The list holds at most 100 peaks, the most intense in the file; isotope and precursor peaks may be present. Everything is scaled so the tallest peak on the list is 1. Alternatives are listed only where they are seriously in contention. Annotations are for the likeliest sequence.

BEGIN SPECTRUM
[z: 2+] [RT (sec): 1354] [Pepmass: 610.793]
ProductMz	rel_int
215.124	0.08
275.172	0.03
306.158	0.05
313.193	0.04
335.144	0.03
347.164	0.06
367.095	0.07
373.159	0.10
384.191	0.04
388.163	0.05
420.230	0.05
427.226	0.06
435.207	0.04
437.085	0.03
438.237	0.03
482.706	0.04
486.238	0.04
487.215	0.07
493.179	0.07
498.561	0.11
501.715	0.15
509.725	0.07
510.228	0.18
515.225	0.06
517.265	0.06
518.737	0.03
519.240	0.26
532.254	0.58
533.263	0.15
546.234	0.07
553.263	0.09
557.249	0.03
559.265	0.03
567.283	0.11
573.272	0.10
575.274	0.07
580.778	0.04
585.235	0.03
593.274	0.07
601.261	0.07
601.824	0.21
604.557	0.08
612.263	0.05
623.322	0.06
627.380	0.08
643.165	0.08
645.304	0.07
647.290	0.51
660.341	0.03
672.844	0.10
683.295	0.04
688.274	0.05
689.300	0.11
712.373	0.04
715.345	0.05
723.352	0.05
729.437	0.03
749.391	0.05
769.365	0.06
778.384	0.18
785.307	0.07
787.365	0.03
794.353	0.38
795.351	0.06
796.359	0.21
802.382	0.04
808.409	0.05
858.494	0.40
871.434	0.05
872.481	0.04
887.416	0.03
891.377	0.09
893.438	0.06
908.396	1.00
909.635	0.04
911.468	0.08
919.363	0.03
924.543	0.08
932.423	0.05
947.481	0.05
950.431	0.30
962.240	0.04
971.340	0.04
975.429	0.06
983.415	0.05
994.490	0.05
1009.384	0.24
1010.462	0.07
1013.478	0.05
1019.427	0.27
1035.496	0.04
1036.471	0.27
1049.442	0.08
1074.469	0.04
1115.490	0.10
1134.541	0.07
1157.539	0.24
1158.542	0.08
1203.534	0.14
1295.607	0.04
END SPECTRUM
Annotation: 306.158 = y2 +MR, 435.207 = y3 +E, 532.254 = y4 +P, 647.290 = y5 +D, 794.353 = y6 +F, 908.396 = y7 +N, 1036.471 = y8 +Q, 518.737 = y8++, 575.274 = y9++ +L, 313.193 = b3 +ALQ, 427.226 = b4 +N, 515.225 = y4-NH3, 891.377 = y7-NH3, 1019.427 = y8-NH3, 509.725 = y8-H2O++, 510.228 = y8-NH3++, 769.365 = b7-NH3, 795.351 = y6 isotope
Peptide call: ALQNFDPEMR
How sure: firm, 99%
Other contenders: n/a
PTMs: none
Monoisotopic mass: 1219.5656 Da
Share of listed intensity explained: 37%
Bonds covered: 8 of 9
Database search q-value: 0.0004
Neutral mass: 1219.571 Da
Residues whose order the peaks leave open: M9-R10

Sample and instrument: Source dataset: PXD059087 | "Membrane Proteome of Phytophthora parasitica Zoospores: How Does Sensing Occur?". Source species: Phytophthora nicotianae. Sample conditions: material: zoospore flagella membrane fraction; time: zoospore stage; medium: V8 liquid medium, then 2% water agar for 7 days, zoospores released in water; extract: membrane-enriched (Mem-PER), SDS-PAGE gel band in-gel tryptic digest. Protease: trypsin. Run on timsTOF Pro.